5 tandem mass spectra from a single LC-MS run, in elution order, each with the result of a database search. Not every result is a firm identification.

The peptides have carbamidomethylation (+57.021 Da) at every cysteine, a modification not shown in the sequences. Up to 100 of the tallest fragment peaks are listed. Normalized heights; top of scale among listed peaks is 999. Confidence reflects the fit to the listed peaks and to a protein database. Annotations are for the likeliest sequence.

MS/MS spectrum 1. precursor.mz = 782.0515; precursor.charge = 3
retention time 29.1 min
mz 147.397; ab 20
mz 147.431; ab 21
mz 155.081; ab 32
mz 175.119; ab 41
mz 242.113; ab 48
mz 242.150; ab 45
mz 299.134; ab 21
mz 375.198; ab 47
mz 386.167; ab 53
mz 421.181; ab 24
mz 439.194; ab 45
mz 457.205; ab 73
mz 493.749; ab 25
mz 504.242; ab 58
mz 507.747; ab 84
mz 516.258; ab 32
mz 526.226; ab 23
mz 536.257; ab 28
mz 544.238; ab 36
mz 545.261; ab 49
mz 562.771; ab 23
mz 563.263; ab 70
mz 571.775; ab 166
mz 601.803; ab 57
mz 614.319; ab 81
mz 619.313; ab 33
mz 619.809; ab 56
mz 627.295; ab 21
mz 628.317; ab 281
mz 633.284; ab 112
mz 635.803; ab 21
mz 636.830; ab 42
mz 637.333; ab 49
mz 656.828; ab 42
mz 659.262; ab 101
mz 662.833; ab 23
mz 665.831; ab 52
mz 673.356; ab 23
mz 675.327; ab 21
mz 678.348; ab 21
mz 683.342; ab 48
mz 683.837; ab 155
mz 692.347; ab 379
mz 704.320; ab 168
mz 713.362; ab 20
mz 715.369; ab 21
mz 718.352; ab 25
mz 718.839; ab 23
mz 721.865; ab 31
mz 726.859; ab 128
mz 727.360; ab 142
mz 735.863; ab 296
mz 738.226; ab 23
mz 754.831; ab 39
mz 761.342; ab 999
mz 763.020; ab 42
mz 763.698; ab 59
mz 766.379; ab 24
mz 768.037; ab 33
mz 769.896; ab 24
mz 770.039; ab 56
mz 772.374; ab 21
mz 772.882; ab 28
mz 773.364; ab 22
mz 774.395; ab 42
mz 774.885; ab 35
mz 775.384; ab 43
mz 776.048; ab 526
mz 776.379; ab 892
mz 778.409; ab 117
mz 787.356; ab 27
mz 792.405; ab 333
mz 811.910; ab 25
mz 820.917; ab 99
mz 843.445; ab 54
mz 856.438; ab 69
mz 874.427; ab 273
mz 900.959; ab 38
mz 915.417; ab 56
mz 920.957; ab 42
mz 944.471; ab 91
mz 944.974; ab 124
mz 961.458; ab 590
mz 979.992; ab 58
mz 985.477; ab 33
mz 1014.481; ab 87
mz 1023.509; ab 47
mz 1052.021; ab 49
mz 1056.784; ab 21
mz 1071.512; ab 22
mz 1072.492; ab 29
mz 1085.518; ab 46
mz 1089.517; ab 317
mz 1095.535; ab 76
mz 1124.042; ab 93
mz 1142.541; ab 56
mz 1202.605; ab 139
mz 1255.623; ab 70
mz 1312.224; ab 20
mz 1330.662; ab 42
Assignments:
mz,ion
175.119,y1 +R
375.198,y3 +AE
504.242,y4 +E
633.284,y5 +E
704.320,y6 +A
761.342,y7 +G
874.427,y8 +L
961.458,y9 +S
1089.517,y10 +Q
545.261,y10(2+)
1202.605,y11 +L
601.803,y11(2+)
1330.662,y12 +Q
665.831,y12(2+)
715.369,y13(2+) +V
843.445,y15(2+) +KQ
900.959,y16(2+) +D
944.471,y17(2+) +S
979.992,y18(2+) +A
1023.509,y19(2+) +S
1052.021,y20(2+) +G
1095.535,y21(2+) +S
1124.042,y22(2+) +G
155.081,b2 +PG
242.113,b3 +S
299.134,b4 +G
386.167,b5 +S
457.205,b6 +A
544.238,b7 +S
659.262,b8 +D
787.356,b9 +K
915.417,b10 +Q
1014.481,b11 +V
507.747,b11(2+)
1142.541,b12 +Q
571.775,b12(2+)
1255.623,b13 +L
628.317,b13(2+)
692.347,b14(2+) +Q
735.863,b15(2+) +S
792.405,b16(2+) +L
820.917,b17(2+) +G
856.438,b18(2+) +A
920.957,b19(2+) +E
985.477,b20(2+) +E
1085.518,b22(2+) +AE
1071.512,y10-H2O
1072.492,y10-NH3
536.257,y10-H2O(2+)
656.828,y12-H2O(2+)
439.194,b6-H2O
526.226,b7-H2O
562.771,b12-H2O(2+)
563.263,b12-NH3(2+)
619.313,b13-H2O(2+)
619.809,b13-NH3(2+)
683.342,b14-H2O(2+)
683.837,b14-NH3(2+)
726.859,b15-H2O(2+)
811.910,b17-H2O(2+)
776.048,precursor-H2O(3+)
776.379,precursor-NH3(3+)
242.150,internal QL
727.360,b15-H2O(2+)+i
944.974,y17(2+)+i
Proposed peptide: PGSGSASDKQVQLQSLGAEEAER, probability 0.99
Theoretical neutral mass: 2343.1302 Da

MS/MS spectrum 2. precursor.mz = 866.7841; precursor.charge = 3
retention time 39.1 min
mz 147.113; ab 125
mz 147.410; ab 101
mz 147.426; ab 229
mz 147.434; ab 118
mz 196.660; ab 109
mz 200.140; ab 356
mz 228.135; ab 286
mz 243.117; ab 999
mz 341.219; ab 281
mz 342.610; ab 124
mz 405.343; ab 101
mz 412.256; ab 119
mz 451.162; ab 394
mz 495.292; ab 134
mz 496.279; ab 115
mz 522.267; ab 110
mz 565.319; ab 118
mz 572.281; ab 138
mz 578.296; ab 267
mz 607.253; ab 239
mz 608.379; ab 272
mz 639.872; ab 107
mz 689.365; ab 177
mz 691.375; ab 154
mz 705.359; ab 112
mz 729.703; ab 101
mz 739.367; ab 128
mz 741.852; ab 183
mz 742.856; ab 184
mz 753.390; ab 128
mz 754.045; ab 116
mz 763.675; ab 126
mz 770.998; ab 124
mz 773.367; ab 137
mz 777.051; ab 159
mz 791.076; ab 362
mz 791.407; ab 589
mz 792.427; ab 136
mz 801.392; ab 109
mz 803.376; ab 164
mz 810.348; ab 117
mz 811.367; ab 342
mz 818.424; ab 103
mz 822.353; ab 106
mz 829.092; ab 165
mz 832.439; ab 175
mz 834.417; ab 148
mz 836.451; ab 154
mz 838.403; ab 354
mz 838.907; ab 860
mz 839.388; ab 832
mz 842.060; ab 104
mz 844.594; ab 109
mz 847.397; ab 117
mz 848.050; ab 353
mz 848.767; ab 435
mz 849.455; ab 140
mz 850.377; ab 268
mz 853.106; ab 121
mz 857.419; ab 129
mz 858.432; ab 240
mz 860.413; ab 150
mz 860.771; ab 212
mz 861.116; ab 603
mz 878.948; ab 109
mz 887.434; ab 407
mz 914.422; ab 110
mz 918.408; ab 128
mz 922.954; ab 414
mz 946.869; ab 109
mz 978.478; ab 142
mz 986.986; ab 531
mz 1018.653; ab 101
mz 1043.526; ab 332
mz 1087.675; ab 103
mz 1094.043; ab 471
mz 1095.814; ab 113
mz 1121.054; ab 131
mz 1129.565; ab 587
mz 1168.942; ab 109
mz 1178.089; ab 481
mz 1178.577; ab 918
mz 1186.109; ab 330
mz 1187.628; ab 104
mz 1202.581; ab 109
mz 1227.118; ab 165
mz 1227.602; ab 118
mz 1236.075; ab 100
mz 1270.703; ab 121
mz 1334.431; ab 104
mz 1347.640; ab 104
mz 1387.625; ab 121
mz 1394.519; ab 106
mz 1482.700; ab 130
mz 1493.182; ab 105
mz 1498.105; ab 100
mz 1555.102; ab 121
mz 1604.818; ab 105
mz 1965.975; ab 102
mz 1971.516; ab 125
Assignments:
mz,ion
147.113,y1 +K
803.376,y7
918.408,y8 +D
572.281,y10(2+) +PK
1482.700,y13 +PQN
741.852,y13(2+)
887.434,y15(2+) +YK
922.954,y16(2+) +A
986.986,y17(2+) +Q
1043.526,y18(2+) +L
1094.043,y19(2+) +T
1129.565,y20(2+) +A
1186.109,y21(2+) +L
791.076,y21(3+)
228.135,b2 +NL
341.219,b3 +L
412.256,b4 +A
978.478,y17-NH3(2+)
1121.054,y20-NH3(2+)
495.292,b5-H2O
496.279,b5-NH3
608.379,b6-H2O
200.140,a2
860.771,precursor-H2O(3+)
861.116,precursor-NH3(3+)
791.407,y21(3+)+i
Proposed peptide: NLLATLQAYKPQNPKDAPVNCDK, probability 0.99
Theoretical neutral mass: 2597.3272 Da

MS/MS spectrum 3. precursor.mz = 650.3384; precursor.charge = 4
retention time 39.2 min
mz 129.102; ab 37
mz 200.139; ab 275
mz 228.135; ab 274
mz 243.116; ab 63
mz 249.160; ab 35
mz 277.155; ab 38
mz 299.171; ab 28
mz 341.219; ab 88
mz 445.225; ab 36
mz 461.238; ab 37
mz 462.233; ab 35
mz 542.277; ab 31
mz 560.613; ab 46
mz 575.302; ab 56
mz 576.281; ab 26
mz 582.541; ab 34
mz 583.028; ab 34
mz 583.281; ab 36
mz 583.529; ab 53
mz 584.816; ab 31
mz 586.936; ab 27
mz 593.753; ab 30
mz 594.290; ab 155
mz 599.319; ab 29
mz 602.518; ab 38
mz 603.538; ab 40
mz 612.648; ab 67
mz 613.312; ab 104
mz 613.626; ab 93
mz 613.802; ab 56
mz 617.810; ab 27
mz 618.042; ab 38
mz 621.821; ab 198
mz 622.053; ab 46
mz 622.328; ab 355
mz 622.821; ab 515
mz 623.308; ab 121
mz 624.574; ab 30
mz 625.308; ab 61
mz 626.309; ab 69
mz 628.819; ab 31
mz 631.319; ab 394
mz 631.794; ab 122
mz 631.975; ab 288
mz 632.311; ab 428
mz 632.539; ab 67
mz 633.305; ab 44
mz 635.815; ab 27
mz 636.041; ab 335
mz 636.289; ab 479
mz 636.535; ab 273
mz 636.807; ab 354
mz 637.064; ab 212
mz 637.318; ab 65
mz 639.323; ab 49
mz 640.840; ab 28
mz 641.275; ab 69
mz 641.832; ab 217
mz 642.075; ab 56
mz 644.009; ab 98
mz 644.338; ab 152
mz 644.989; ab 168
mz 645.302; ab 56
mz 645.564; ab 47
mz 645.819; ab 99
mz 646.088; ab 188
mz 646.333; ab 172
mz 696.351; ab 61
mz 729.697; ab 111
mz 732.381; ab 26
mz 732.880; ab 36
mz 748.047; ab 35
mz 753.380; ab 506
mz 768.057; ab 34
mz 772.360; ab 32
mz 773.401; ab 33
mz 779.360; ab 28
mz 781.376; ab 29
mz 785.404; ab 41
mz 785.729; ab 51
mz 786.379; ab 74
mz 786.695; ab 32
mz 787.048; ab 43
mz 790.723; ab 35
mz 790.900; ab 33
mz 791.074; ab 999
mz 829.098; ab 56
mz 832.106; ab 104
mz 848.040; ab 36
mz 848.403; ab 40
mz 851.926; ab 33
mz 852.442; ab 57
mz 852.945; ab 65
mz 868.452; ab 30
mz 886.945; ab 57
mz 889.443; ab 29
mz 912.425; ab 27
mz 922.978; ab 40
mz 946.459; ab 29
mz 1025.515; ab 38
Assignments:
mz,ion
729.697,y19(3+)
753.380,y20(3+) +A
791.074,y21(3+) +L
228.135,b2 +NL
341.219,b3 +L
129.102,y1-H2O
200.139,a2
646.088,precursor-NH3(4+)
646.333,precursor-NH3(4+)+i
Proposed peptide: NLLATLQAYKPQNPKDAPVNCDK, probability 0.60 or another sequence or form, probability 0.40

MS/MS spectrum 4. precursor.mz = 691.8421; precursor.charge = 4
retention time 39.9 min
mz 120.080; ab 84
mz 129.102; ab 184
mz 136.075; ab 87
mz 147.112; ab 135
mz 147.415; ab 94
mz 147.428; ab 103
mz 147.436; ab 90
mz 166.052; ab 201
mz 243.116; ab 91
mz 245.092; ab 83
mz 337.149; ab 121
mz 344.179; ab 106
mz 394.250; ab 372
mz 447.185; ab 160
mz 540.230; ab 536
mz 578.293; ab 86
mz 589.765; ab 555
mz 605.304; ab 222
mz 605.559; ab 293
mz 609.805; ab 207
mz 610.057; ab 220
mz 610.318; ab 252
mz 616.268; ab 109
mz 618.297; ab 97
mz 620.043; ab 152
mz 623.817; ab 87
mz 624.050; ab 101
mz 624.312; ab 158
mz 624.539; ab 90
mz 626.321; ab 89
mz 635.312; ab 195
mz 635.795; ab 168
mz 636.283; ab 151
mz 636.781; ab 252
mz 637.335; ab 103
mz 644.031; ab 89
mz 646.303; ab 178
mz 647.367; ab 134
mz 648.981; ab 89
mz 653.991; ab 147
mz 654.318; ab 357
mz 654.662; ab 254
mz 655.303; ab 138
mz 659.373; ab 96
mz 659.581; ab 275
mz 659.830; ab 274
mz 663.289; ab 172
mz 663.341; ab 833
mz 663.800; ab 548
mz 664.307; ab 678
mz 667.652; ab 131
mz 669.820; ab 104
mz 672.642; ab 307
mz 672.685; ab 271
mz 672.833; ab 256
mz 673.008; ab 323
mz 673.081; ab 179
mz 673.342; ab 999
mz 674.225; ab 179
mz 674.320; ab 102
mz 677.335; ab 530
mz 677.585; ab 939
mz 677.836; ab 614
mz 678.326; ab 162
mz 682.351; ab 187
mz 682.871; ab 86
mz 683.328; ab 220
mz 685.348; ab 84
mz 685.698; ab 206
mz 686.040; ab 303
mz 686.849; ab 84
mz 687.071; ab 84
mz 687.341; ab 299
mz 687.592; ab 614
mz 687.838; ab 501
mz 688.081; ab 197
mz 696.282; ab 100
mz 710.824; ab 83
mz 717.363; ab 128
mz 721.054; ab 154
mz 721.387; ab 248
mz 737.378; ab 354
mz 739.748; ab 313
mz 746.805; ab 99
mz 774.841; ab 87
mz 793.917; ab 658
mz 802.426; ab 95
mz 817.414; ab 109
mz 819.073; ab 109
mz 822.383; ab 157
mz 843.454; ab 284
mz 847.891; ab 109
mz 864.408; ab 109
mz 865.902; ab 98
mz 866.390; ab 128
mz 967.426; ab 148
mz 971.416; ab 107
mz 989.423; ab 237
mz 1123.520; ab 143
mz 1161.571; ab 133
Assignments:
mz,ion
394.250,y6(2+)
637.335,y11(2+)
737.378,y13(2+) +EA
793.917,y14(2+) +L
843.454,y15(2+) +V
659.581,y22(4+)
616.268,b5
540.230,b8(2+) +YYH
589.765,b9(2+) +V
646.303,b10(2+) +L
710.824,b11(2+) +E
989.423,b17(2+)
687.341,precursor-H2O(4+)
120.080,imm. F
136.075,imm. Y
659.830,y22(4+)+i
687.592,precursor-H2O(4+)+i
687.838,precursor-H2O(4+)+2i
Proposed peptide: EQRSDYYHVLEAANEGDVRPFIR, probability 0.90
Theoretical neutral mass: 2763.3365 Da

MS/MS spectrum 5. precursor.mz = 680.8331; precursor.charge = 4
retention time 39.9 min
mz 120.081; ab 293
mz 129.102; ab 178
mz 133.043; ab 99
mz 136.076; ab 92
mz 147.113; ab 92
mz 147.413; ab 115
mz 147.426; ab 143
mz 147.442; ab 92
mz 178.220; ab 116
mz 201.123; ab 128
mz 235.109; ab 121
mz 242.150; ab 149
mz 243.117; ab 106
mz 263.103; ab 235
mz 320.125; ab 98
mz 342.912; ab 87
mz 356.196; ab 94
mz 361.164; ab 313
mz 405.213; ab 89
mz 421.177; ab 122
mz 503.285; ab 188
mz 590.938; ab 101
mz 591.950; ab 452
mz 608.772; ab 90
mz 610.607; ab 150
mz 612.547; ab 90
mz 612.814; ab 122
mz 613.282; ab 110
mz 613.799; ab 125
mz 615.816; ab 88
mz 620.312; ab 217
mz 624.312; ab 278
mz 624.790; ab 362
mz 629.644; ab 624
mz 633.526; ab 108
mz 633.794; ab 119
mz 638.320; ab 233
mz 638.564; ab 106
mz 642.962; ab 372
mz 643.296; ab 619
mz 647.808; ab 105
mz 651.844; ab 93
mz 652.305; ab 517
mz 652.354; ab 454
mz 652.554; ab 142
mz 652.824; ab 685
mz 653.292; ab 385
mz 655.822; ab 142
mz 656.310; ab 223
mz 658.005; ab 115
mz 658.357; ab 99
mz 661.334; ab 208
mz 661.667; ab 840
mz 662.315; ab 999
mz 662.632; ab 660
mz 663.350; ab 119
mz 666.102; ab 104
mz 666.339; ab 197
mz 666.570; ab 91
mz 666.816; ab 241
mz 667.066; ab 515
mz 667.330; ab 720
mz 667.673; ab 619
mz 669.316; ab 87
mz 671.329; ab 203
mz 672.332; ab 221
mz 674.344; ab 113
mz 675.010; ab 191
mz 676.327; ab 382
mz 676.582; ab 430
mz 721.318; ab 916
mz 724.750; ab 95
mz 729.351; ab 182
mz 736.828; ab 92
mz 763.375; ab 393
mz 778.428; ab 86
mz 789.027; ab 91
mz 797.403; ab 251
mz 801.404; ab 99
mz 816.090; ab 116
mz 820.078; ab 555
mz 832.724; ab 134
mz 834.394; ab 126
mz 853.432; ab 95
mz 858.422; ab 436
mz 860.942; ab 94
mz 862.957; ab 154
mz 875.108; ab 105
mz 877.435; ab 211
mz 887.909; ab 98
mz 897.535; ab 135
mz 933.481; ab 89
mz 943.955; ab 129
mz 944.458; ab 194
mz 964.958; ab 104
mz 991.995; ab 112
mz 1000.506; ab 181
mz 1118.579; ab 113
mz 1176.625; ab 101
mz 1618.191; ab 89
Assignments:
mz,ion
147.113,y1 +K
721.318,y6
361.164,y6(2+)
834.394,y7 +I
655.822,y11(2+)
763.375,y19(3+)
820.078,y21(3+) +GL
858.422,y22(3+) +D
263.103,b2 +FD
320.125,b3 +G
656.310,b11(2+)
591.950,b15(3+)
943.955,b16(2+) +L
629.644,b16(3+)
1000.506,b17(2+) +I
129.102,y1-H2O
991.995,b17-NH3(2+)
235.109,a2
676.327,precursor-H2O(4+)
676.582,precursor-NH3(4+)
120.081,imm. F
133.043,imm. C(cam)
136.076,imm. Y
944.458,b16(2+)+i
Proposed peptide: FDGLSTFRSHYVPHELIPTESCK, probability 0.90
Theoretical neutral mass: 2719.3064 Da

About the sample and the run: Conditions of this sample: run type: standard. These are HCD spectra. The peptides are synthetic standards.